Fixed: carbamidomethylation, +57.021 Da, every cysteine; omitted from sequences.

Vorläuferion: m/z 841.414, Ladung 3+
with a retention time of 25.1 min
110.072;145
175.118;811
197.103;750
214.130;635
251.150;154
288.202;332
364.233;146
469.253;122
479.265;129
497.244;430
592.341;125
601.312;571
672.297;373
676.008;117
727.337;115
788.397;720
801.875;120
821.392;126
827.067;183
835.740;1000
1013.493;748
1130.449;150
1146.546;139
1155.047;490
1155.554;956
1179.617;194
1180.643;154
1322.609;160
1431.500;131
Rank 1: GRPGEPPAASSAAGDAGWPNKHTLR and a sodium ion in place of a proton (+21.982 Da), position not fixed by the fragments [tentative, 40%] or something else [tentative, 60%]
Explained peaks: 175.12 is y1; 288.20 is y2; 1013.49 is y20²⁺; 1155.05 is y23²⁺; 214.13 is b2; 497.24 is b5; 672.30 is b15²⁺; 1146.55 is y23-NH3²⁺; 197.10 is b2-NH3; 469.25 is a5; 835.74 is prec-NH3³⁺; 110.07 is imm. H; 1155.55 is y23²⁺ 13C

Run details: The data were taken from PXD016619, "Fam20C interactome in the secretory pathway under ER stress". Organism(s): Homo sapiens. Experimental condition: strain: HepG2; material: cells; genotype: FLAG-tagged Fam20C overexpression; extract: anti-FLAG immunoprecipitation, in-gel digest. Proteolysis: trypsin. Mass spectrometer: Q Exactive. Fragmentation method: HCD.